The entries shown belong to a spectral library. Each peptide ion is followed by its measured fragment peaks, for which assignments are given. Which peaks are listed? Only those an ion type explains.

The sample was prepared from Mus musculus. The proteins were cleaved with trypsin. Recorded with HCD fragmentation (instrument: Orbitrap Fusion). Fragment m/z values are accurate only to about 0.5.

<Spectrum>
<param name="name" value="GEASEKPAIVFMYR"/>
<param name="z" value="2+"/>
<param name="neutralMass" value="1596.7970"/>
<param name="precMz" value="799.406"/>
<Mz>996.6 997.6 240.2 258.2 187.1 1124.7 563.1 790.7 456.2 1125.7 715.4 175.2 345.2 474.2 327.2 159.1 883.5 616.4 1253.7 136.1 899.6 1254.7 884.5</Mz>
<I>1.000 0.745 0.155 0.148 0.140 0.135 0.127 0.109 0.095 0.094 0.082 0.080 0.079 0.076 0.075 0.066 0.061 0.059 0.054 0.052 0.052 0.050 0.040</I>
<annotation>"y8" "y8+i" "b3-H2O" "b3" "b2" "y9" "y9^2" "precursor-H2O^2" "b5-H2O" "y9+i" "y5" "y1" "b4" "b5" "b4-H2O" "a2" "b9" "y4" "y10" "Y immonium" "y7" "y10+i" "b9+i"</annotation>
</Spectrum>
Reliability: very strong